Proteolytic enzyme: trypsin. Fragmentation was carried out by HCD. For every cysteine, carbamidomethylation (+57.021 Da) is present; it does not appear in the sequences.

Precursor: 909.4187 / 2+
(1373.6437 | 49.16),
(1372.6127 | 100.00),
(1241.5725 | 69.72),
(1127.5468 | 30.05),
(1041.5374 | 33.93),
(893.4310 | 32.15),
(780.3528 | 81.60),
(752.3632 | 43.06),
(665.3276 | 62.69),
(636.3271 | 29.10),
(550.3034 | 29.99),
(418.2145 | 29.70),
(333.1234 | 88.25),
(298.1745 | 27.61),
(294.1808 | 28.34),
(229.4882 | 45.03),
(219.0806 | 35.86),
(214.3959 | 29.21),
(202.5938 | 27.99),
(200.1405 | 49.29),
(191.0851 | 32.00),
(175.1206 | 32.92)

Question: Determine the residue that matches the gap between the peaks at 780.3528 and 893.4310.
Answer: Measured gap 113.0782 versus residue mass 113.0841: a match to leucine or isoleucine (L/I).

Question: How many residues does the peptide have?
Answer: Its length is 15 residues.

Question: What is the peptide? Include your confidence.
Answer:
1. SMNIMNSFIN(deam)DIFDR (99%)

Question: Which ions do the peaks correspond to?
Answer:
  1372.61 y11
  333.12 b3
  780.35 y6
  1241.57 y10
  665.33 y5
  219.08 b2
  175.12 y1
  893.43 y7
  191.09 a2
  1127.55 y9
  550.30 y4

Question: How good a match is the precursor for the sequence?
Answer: Error +5.7 ppm vs. calculated m/z 909.4135.